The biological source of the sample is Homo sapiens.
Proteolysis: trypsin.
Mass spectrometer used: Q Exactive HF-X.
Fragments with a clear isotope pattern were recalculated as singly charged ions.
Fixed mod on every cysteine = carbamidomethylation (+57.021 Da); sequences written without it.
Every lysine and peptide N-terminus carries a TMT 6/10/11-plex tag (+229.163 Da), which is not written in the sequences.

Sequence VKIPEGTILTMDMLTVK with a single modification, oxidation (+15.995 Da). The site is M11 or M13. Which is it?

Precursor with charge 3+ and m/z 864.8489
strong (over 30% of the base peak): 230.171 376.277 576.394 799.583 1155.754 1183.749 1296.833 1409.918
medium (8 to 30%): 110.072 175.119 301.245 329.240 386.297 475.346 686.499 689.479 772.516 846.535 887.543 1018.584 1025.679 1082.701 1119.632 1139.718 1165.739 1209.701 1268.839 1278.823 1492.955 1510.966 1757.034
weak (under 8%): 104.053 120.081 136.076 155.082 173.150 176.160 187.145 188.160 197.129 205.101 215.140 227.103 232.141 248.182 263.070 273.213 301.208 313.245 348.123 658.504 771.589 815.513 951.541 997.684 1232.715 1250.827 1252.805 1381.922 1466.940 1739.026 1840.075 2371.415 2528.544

The assignment to M13 agrees with y6 at 951.541 and b12 at 1757.034, while the assignment to M11 does not. The modification is assigned to M13: VKIPEGTILTMDM(+15.99)LTVK.

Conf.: very high, 99%
Peak annotations:
ion	m/z
b7	1183.749
cleaved tag	230.171
b8	1296.833
y1	376.277
b9	1409.918
b3	799.583
y3	576.394
a7	1155.754
b2	686.499
y2	475.346
a8	1268.839
b5	1025.679
b12	1757.034
b10-H2O	1492.955
b6	1082.701
b10	1510.966
y4	689.479
b7-H2O	1165.739
y5-CH4SO	772.516
y6-CH4SO	887.543
b8-H2O	1278.823
y8-CH4SO	1119.632
y7-CH4SO	1018.584
b1	329.240
a1	301.245
a3	771.589
internal-TI	215.140
internal-DM(+15.99)	263.070
y9-CH4SO	1232.715
a5	997.684
a2	658.504
internal-TMD	348.123
y6	951.541
internal-PE	227.103
imm M	104.053
a9	1381.922
internal-TI-H2O	197.129
internal-TI-CO	187.145
b12-H2O	1739.026
b13-CH4SO	1840.075